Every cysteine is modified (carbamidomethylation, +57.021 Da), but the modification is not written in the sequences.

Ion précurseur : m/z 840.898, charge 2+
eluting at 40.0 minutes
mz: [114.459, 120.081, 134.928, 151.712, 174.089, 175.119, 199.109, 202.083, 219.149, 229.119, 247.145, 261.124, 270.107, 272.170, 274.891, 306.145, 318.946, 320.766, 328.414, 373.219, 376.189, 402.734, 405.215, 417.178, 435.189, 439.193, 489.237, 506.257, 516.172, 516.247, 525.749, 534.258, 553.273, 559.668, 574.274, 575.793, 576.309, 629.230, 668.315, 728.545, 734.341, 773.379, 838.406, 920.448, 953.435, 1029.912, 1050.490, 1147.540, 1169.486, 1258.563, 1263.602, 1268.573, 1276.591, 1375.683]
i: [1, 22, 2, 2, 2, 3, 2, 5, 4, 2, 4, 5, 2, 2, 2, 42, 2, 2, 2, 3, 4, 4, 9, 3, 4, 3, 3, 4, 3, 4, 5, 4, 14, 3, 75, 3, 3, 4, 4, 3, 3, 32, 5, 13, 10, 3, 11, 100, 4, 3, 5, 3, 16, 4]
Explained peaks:
175.12 → y1
553.27 → y4
838.41 → y7
953.44 → y8
1050.49 → y9
525.75 → y9²⁺
1147.54 → y10
574.27 → y10²⁺
1276.59 → y11
306.15 → b3
405.22 → b4
534.26 → b5
1258.56 → y11-H2O
516.25 → b5-H2O
219.15 → int. FV-CO
229.12 → int. VE
247.15 → int. FV
376.19 → int. FVE
120.08 → immonium F
Interpretation: SAFVEPPDAVDSYQR - 99%
Mods: none
Chemical formula: C74H109N19O26
Intensity explained: 70%
Protein match: Transcriptional enhancer factor TEF-4 (TEAD2, Q15562)
Protein positions: 234-248
Measured neutral mass: 1679.781 Da
Order taken from the database: S1-F3, A9-D11, S12-Q14

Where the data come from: Organism: Homo sapiens. Fragment ions were generated by HCD.